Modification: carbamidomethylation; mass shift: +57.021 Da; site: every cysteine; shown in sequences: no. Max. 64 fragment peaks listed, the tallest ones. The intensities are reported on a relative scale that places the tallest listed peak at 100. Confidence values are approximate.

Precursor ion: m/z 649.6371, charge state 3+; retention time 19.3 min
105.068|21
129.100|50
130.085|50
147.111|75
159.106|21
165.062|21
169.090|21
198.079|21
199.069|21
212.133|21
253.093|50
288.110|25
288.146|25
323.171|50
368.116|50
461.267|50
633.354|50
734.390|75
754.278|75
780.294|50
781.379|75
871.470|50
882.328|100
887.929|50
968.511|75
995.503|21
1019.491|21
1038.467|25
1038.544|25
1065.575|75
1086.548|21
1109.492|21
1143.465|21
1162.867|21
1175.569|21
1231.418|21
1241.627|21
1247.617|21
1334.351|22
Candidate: [Acetyl]-MNVDHDQPPHTTATAAAK, probability 0.90
Modified residues: acetylation on the N-terminus
Intensity explained: 54%
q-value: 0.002
Protein match: Protein RRP6-like 2 (LOC101498997, A0A1S2XI21)
Protein's organism: Cicer arietinum
Observed mass: 1945.889 Da
Fragment ions: 130.09: y1-NH3+, 147.11: y1+, 253.09: int(DH), 323.17: int(QPP), 368.12: int(DHD), 461.27: y5+, 633.35: y7+, 734.39: y8+, 754.28: b6+, 871.47: y9+, 882.33: b7+, 968.51: y10+, 1065.58: y11+

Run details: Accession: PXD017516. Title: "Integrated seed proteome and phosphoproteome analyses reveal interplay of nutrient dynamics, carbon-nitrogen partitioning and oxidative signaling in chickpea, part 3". Species sampled: Cicer arietinum. Proteolytic enzyme: trypsin. The mass spectrometer was TripleTOF 6600.